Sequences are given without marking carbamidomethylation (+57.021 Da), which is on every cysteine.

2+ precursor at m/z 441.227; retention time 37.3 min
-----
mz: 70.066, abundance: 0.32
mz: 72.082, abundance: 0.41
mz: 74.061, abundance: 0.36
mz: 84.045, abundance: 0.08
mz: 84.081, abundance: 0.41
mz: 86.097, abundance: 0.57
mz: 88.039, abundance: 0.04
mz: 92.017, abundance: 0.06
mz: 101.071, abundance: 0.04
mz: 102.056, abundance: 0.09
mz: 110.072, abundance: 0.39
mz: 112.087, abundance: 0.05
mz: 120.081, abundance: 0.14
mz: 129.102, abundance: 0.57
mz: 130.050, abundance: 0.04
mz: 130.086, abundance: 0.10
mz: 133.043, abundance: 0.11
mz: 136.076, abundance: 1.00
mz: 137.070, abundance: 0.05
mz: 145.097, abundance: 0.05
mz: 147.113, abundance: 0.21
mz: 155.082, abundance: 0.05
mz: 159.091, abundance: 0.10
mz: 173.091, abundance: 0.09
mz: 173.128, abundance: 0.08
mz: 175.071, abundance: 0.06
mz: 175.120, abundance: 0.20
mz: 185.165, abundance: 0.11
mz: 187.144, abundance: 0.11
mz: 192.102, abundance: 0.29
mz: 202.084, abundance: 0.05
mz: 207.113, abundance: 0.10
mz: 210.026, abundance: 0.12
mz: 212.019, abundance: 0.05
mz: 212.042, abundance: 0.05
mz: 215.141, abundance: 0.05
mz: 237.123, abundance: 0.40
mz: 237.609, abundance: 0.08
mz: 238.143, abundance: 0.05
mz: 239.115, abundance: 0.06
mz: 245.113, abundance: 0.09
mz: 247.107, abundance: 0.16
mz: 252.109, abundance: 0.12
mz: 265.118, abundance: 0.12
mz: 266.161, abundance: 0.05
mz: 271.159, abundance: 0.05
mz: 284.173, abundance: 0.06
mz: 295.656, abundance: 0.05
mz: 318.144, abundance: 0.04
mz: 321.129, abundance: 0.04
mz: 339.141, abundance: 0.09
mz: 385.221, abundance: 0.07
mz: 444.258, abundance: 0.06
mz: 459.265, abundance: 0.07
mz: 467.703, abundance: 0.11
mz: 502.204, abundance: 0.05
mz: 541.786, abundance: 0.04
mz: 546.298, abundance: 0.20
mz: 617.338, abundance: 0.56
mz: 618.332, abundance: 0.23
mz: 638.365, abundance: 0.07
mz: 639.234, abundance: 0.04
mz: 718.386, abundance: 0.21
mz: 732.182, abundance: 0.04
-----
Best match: YTASGLNR (confidence 99%)
Theoretical neutral mass: 880.4403 Da | Explained intensity: 41% | Residues the ladder does not order: G5-N7
Annotation:
74.061: imm T
86.097: imm L/I
112.087: imm R-NH3
136.076: imm Y
175.120: y1
237.123: a2
247.107: b2-H2O
265.118: b2
318.144: b3-H2O
385.221: y3-NH3
459.265: y4
546.298: y5
617.338: y6
718.386: y7

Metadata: Sample species: Arabidopsis thaliana. Proteolysis: trypsin. MS used: Q Exactive Plus.